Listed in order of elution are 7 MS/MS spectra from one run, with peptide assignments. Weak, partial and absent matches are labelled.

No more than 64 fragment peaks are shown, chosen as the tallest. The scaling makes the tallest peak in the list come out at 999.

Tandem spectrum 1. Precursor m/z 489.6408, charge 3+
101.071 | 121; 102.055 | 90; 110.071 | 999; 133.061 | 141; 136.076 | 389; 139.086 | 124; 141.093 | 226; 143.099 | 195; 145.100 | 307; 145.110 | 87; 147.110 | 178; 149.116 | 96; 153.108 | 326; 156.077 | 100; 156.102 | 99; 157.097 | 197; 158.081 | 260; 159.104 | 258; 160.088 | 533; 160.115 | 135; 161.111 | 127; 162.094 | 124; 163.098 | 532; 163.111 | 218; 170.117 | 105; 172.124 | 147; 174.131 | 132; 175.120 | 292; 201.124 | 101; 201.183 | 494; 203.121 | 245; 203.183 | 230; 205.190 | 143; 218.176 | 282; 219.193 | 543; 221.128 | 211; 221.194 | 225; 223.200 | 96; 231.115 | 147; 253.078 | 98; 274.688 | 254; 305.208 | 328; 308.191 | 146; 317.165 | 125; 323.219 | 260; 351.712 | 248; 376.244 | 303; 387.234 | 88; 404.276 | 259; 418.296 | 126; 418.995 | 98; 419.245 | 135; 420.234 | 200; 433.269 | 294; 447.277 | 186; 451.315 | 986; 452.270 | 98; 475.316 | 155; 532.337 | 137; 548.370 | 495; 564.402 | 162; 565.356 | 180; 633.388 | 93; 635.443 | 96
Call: (itraq8)-QVTAQALK(itraq8), probability 75%
Observed mass: 1465.901 Da
Marked peaks: 451.315 [y1]; 433.269 [b1]; 564.402 [y2]; 532.337 [b2]; 101.071 [immonium Q]; 635.443 [y3]; 633.388 [b3]

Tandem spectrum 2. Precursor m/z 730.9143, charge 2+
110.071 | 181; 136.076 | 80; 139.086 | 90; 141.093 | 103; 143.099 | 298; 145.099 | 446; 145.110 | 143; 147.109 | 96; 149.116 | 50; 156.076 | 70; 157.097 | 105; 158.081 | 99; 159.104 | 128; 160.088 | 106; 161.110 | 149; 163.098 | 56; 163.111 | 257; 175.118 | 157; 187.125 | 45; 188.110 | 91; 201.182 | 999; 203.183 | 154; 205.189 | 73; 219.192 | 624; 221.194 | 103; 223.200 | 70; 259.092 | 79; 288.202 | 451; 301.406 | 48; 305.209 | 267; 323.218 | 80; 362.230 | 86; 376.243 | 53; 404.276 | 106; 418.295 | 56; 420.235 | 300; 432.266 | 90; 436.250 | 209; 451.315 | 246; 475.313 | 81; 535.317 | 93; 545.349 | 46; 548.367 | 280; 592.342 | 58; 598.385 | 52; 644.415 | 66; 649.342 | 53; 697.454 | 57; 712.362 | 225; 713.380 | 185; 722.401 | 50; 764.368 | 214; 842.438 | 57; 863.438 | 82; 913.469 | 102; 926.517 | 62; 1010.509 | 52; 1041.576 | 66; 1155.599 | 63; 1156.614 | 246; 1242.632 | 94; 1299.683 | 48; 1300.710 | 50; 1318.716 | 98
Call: (itraq8)-DTGADVFK(itraq8), probability 65%
Observed mass: 1459.814 Da
Marked peaks: 420.235 [b1]; 305.209 [cleaved tag]; 451.315 [y1]; 764.368 [b5]; 863.438 [b6]; 1041.576 [y7]; 697.454 [y3]; 649.342 [b4]; 1010.509 [b7]; 598.385 [y2]; 722.401 [precursor-17^2]

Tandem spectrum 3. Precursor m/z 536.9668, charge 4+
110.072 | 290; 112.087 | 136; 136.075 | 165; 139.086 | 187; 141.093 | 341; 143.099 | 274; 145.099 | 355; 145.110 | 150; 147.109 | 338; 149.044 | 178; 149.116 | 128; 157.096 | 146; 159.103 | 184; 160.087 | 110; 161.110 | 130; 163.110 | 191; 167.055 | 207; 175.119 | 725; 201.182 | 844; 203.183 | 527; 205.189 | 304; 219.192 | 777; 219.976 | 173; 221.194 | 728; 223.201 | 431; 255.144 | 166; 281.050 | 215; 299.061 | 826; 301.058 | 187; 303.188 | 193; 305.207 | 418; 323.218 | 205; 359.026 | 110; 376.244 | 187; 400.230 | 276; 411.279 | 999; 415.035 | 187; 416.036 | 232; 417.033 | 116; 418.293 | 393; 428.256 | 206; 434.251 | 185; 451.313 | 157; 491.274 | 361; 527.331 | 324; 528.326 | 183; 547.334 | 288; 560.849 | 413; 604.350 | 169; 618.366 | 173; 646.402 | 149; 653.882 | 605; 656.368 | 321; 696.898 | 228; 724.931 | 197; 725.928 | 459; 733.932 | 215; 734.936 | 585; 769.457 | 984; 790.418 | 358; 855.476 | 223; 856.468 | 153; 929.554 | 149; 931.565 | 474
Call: no peptide assigned
Observed mass: 2143.838 Da

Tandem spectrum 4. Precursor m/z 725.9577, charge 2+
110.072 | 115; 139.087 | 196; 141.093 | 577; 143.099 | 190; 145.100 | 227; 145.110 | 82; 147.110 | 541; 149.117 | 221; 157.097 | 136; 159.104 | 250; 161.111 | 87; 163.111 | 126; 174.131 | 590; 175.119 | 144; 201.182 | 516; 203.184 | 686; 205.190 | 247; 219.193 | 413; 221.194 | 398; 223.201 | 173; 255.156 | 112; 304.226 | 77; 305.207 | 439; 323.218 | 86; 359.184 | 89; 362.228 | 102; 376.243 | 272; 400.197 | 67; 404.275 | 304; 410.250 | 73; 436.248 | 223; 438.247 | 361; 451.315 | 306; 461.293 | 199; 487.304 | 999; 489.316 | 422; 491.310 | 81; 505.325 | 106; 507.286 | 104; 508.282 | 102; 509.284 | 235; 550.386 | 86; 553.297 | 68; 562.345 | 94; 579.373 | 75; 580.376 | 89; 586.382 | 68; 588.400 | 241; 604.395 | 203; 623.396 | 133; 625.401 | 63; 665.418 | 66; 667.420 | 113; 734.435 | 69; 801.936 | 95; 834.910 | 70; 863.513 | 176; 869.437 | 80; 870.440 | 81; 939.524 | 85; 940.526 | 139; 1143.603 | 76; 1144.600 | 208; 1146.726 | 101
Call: (itraq8)-ALVPTDVK(itraq8), probability 45%
Observed mass: 1449.901 Da
Marked peaks: 451.315 [y1]; 376.243 [b1]; 588.400 [b3]; 863.513 [y5]; 550.386 [y2]; 665.418 [y3]

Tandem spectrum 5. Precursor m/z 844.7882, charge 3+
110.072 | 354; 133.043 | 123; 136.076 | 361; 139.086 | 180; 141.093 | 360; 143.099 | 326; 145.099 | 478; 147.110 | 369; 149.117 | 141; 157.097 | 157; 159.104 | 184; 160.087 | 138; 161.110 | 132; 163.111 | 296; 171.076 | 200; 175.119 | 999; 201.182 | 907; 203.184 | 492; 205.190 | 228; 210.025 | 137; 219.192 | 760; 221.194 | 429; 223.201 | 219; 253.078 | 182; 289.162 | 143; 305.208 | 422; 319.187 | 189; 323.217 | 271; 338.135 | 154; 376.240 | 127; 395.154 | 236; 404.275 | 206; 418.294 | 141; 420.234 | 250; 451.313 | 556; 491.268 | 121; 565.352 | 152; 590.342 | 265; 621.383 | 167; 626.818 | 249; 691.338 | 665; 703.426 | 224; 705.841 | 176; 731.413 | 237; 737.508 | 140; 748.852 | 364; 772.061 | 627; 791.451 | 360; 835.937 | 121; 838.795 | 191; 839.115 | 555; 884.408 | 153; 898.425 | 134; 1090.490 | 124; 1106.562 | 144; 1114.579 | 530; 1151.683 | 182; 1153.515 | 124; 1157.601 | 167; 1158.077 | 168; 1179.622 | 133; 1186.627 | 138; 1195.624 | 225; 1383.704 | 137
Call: (itraq8)-K(itraq8)LADDESYRDLSNLER, probability 90%
Modifications: an iTRAQ 8-plex tag on the N-terminus and an iTRAQ 8-plex tag on K1; Monoisotopic mass: 2531.3441 Da; Error: -0.5 ppm; Explained intensity: 21%; Observed mass: 2531.343 Da; Order taken from the database: L2-D4, S7-E15
Marked peaks: 175.119 [y1]; 691.338 [y11^2]; 839.115 [precursor-17^3]; 748.852 [y12^2]; 136.076 [immonium Y]; 626.818 [y10^2]; 1151.683 [b5]; 737.508 [b1]; 898.425 [y15^2]; 1179.622 [b15^2]

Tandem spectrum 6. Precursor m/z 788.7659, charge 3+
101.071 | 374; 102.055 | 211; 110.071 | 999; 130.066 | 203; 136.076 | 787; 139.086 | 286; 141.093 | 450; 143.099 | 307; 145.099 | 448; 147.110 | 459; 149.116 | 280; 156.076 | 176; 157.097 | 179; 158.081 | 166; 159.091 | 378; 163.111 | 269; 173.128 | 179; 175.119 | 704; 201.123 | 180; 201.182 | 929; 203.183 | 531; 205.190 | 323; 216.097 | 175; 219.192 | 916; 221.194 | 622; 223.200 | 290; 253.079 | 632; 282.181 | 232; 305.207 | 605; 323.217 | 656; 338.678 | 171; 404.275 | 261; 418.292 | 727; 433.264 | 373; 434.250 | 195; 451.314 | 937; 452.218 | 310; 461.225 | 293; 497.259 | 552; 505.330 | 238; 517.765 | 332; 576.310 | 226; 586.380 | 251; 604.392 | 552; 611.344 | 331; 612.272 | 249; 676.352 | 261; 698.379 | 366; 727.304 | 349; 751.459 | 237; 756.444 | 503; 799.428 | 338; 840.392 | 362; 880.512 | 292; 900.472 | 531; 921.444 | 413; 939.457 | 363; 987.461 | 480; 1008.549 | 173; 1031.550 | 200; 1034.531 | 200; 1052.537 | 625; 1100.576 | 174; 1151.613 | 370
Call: (itraq8)-ETTDTSIVLSITTSC(cam)K(itraq8), probability 99%
Modifications: an iTRAQ 8-plex tag on the N-terminus, carbamidomethylation on C15 and an iTRAQ 8-plex tag on K16; Monoisotopic mass: 2363.2715 Da; Error: +1.8 ppm; Explained intensity: 20%; Observed mass: 2363.276 Da; Order taken from the database: T2-S6, S10-I11
Marked peaks: 451.314 [y1]; 1052.537 [b7]; 900.472 [y5]; 921.444 [b6-18]; 1151.613 [b8]; 698.379 [y3]; 939.457 [b6]; 799.428 [y4]; 611.344 [y2]; 102.055 [immonium E]; 1034.531 [b7-18]; 434.250 [b1]; 1100.576 [y7]
Apparently also in the isolation window: (itraq8)-LSVFEQNQQFIDDHNAR [z=3] - 175.119 [y1]; 497.259 [y4]; 505.330 [b2]; 604.392 [b3]; 727.304 [y6]; 751.459 [b4]; 840.392 [y7]; 987.461 [y8]

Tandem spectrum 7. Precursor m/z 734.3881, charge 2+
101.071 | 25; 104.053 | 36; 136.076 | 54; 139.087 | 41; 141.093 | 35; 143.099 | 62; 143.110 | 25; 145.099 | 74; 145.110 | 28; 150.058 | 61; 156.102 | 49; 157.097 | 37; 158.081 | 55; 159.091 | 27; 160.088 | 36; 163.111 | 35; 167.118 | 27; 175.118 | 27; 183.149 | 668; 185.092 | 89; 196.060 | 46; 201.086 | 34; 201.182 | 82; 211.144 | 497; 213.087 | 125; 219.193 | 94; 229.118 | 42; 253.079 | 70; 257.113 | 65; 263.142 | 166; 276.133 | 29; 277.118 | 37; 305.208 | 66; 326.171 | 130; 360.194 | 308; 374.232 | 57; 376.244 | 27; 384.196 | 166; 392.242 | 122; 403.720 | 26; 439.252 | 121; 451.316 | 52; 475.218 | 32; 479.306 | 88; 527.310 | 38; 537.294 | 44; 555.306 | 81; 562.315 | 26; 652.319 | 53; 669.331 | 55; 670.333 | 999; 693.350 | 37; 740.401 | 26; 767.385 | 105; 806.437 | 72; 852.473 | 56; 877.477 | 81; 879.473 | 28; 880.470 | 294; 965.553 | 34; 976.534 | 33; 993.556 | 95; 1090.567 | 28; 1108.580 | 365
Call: (itraq8)-SYDPLLDPLM, probability 99%
Modifications: an iTRAQ 8-plex tag on the N-terminus; Monoisotopic mass: 1466.7634 Da; Error: -1.2 ppm; Explained intensity: 71%; Observed mass: 1466.762 Da; Order taken from the database: none
Marked peaks: 670.333 [b3]; 183.149 [internal-PL-28]; 211.144 [internal-PL]; 1108.580 [b7]; 360.194 [y3]; 880.470 [b5]; 263.142 [y2]; 326.171 [internal-DPL]; 213.087 [internal-DP]; 392.242 [b1]; 439.252 [internal-DPLL]; 767.385 [b4]; 993.556 [b6]; 185.092 [internal-DP-28]; 555.306 [b2]; 150.058 [y1]; 852.473 [a5]; 136.076 [immonium Y]; 652.319 [b3-18]; 537.294 [b2-18]; 229.118 [internal-LD]; 527.310 [a2]; 104.053 [immonium M]; 965.553 [a6]; 475.218 [y4]; 1090.567 [b7-18]

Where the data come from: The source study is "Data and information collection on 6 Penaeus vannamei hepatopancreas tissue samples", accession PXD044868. The sample is from Penaeus vannamei. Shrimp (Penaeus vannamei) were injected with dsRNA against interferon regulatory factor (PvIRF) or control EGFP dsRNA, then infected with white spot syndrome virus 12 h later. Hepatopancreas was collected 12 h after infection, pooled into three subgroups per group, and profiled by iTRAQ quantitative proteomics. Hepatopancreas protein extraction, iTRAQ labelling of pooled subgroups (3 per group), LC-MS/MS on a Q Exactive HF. Conditions of this sample: material: hepatopancreas; treatment: white spot syndrome virus infection; time: 12 h post infection. The peptides come from proteins digested with trypsin. Instrument used: Q Exactive HF.